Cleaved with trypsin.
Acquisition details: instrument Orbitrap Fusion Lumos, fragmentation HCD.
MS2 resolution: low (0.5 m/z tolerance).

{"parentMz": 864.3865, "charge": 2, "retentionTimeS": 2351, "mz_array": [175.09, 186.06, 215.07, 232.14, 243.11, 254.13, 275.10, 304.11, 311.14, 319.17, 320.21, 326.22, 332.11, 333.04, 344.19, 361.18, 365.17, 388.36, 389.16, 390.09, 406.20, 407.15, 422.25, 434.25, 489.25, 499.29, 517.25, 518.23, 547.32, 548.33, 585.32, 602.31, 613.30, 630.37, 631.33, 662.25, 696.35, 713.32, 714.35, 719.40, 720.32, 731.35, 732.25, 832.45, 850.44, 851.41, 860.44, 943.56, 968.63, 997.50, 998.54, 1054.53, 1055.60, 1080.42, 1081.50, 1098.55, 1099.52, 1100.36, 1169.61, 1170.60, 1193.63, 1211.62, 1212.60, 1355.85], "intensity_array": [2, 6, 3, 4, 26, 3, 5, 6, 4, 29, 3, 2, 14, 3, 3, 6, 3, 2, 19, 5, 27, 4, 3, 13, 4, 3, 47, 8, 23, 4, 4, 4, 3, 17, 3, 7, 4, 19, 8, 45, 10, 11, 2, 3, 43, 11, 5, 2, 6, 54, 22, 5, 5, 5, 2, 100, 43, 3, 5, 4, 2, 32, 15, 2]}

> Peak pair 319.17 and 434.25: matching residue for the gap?
The separation is 115.08, consistent with aspartate (D) at residue mass 115.03.

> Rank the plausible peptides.
[Gln->pyro-Glu]-QYGGQITFMGDIDSGR (prob. 0.99)

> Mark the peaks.
175.09: y1
232.14: y2
319.17: y3
434.25: y4
547.32: y5
662.25: y6
719.40: y7
850.44: y8
997.50: y9
1098.55: y10
1211.62: y11
275.10: b2
332.11: b3
389.16: b4
517.25: b5
630.37: b6
731.35: b7
215.07: y2-NH3
832.45: y8-H2O
1193.63: y11-H2O
613.30: b6-NH3
713.32: b7-H2O
860.44: b8-H2O
304.11: a3
361.18: a4
489.25: a5
602.31: a6
390.09: b4 M+1
518.23: b5 M+1
548.33: y5 M+1
631.33: b6 M+1
720.32: y7 M+1
732.25: b7 M+1
851.41: y8 M+1
998.54: y9 M+1
1099.52: y10 M+1
1212.60: y11 M+1

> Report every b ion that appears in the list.
b2, b3, b4, b5, b6 and b7.

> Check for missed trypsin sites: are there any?
Zero.

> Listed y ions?
y1, y2, y3, y4, y5, y6, y7, y8, y9, y10 and y11.